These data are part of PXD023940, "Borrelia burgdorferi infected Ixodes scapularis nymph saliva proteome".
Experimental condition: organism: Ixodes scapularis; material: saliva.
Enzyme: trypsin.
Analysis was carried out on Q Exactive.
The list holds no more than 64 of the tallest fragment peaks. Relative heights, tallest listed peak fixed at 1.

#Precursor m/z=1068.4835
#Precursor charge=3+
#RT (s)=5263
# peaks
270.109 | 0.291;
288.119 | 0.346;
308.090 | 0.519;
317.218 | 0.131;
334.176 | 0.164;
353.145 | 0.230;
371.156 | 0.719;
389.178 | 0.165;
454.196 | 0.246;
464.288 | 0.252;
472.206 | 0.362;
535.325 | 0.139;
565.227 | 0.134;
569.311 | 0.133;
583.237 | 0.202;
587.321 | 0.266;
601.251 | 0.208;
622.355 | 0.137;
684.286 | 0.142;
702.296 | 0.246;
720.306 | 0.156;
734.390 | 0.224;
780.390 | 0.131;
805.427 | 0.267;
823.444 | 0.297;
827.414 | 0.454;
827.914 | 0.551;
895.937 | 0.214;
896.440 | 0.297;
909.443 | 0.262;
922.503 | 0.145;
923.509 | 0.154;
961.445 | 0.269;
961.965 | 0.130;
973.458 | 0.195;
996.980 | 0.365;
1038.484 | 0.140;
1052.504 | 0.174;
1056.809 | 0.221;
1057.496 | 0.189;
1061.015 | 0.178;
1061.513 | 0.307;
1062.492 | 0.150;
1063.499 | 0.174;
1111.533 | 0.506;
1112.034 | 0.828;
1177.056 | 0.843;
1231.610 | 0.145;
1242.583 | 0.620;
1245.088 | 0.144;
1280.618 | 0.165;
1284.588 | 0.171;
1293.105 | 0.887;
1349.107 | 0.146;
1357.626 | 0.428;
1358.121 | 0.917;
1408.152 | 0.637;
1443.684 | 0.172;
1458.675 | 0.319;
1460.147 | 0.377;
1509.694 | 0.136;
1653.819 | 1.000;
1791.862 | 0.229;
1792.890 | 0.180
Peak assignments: y6 = 780.390, y7 = 909.443, y8 = 1038.484, y10 = 1280.618, y11 = 1443.684, y13 = 1653.819, y13^2 = 827.414, y14^2 = 895.937, y16^2 = 996.980, y17^2 = 1061.015, y18^2 = 1111.533, y19^2 = 1177.056, y20^2 = 1242.583, y21^2 = 1293.105, y22^2 = 1357.626, y23^2 = 1408.152, y24^2 = 1458.675, b3 = 288.119, b7 = 720.306, y17-17^2 = 1052.504, y21-17^2 = 1284.588, y22-17^2 = 1349.107, b3-18 = 270.109, b4-18 = 371.156, b5-18 = 472.206, b6-18 = 601.251, b7-18 = 702.296, prec-18^3 = 1062.492, y13^2 isotope = 827.914, y14^2 isotope = 896.440, y17^2 isotope = 1061.513, y18^2 isotope = 1112.034, y22^2 isotope = 1358.121
Proposed peptides:
- DATTTETMMTQAMHPLYNKEELTEFDR 0.99
PTMs: none
Precursor neutral mass: 3202.429 Da
Order not shown by the fragments: D1-T3, A12-M13, P15-L16, N18-K19, L22-R27